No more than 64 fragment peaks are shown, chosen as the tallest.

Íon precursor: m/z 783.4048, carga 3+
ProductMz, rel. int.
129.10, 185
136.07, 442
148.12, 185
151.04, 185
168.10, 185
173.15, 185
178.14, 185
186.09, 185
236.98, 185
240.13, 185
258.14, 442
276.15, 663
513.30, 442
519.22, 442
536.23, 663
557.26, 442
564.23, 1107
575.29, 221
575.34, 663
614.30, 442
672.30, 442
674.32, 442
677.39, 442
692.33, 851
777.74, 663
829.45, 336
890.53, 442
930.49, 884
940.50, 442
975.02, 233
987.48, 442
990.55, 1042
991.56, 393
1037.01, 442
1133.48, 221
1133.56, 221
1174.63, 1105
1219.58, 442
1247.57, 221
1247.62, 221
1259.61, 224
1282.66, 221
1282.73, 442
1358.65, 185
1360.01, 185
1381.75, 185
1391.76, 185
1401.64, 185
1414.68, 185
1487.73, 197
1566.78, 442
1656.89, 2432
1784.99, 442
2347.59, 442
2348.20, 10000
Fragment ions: 2348.20 p, 1656.89 y16, 564.23 b5, 990.55 y9, 692.33 b6, 276.15 y2, 536.23 a5, 575.34 y5, 136.07 immonium Y, 258.14 a3, 557.26 b11-H2O^2, 614.30 b12-H2O^2, 674.32 b6-H2O, 987.48 b19^2, 1037.01 b20^2, 1784.99 y17, 1358.65 b13, 1391.76 y13
Shortlist: {"LGDDYKPPASSNLTGKESLVEK": "90%"}
PTMs: none | Chemical formula: C102H166N26O37 | Error: +0.8 ppm | Intensity explained: 64% | Cleavages seen: 7 of 21 | Measured neutral mass: 2347.193 Da

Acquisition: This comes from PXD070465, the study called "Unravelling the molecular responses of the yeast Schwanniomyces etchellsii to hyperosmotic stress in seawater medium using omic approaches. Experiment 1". The sample: organism: Schwanniomyces etchellsii; strain: CECT 11406; material: yeast cells. The protein sample was treated with trypsin for digestion. Acquisition was done on TripleTOF 6600+.